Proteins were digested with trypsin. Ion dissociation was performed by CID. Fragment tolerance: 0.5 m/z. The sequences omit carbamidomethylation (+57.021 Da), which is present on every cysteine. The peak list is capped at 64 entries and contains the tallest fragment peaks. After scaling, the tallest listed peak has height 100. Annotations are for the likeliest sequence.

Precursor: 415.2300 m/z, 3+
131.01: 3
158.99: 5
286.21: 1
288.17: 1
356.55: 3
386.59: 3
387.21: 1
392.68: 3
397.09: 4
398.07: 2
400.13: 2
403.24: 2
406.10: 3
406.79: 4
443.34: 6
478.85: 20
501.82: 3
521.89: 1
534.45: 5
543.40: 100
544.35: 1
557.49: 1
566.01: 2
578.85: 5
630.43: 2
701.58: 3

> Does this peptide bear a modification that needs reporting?
No modification to report.

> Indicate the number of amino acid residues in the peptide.
A total of 11 residues.

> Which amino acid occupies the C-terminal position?
Lysine, symbol K.

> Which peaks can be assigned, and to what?
131.01 (a2), 158.99 (b2), 443.34 (y7(2+)), 478.85 (y8(2+)), 534.45 (y9-H2O(2+)), 543.40 (y9(2+)), 578.85 (y10(2+))

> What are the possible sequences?
SAEALNNQIRK
Match confidence: 0.99

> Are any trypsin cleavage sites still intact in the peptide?
n = 1; after R10.

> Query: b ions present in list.
b2.